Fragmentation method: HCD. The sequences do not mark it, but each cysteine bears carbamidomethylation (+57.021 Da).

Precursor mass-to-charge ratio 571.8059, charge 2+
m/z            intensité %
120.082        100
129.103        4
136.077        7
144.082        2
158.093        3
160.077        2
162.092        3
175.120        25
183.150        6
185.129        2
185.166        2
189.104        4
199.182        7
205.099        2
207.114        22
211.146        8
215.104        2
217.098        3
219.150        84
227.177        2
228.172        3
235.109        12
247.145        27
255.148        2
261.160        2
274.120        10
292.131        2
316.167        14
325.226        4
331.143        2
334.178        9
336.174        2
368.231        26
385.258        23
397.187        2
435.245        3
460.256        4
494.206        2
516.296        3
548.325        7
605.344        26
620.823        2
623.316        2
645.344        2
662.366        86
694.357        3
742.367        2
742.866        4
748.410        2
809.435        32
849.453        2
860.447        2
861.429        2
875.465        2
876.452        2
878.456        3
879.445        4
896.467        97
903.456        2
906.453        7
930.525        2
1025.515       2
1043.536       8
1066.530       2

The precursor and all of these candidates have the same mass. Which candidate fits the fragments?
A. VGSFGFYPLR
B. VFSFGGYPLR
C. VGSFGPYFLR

B - VFSFGGYPLR.

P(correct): 0.99
Fragment ions: 120.08 imm F, 136.08 imm Y, 158.09 y1-17, 175.12 y1, 183.15 int(PL-28), 205.10 int(FG), 207.11 int(FS-28), 211.15 int(PL), 217.10 int(FS-18), 219.15 a2, 235.11 int(FS), 247.15 b2, 274.12 int(SFG-18), 292.13 int(SFG), 316.17 b3-18, 334.18 b3, 368.23 y3-17, 385.26 y3, 548.33 y4, 605.34 y5, 645.34 y6-17, 662.37 y6, 809.44 y7, 878.46 y8-18, 879.45 y8-17, 896.47 y8, 1043.54 y9